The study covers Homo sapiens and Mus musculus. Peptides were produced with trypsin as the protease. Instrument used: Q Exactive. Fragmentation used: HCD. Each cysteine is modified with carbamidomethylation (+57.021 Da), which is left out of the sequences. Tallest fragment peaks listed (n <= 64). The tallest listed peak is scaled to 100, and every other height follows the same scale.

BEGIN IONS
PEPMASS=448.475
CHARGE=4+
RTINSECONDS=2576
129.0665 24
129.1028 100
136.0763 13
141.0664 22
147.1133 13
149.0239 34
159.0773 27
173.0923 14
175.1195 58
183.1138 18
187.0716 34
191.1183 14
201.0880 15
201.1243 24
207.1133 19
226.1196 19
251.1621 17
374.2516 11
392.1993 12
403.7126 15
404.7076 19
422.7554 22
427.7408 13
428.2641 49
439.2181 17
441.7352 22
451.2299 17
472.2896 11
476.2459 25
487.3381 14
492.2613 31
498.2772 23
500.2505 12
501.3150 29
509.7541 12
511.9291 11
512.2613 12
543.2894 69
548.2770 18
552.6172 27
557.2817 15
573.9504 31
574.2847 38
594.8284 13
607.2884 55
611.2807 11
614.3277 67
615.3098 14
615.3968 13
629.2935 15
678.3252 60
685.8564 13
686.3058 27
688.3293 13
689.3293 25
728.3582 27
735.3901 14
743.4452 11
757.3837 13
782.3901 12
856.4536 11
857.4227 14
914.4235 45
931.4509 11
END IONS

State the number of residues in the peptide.
Length: 16 residues.

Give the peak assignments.
b2: 129.07
y1: 175.12
y7++: 403.71
y4-CH4SO: 428.26
y4: 492.26
int(VERD): 500.25
y13+++: 511.93
y13+++ iso1: 512.26
y5-CH4SO: 543.29
b10-H2O++: 548.28
b10++: 557.28
y15+++: 573.95
y15+++ iso1: 574.28
y5: 607.29
y6-CH4SO: 614.33
y6: 678.33

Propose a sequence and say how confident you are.
AGEVERDLDKADGM[+15.9949]IR 0.99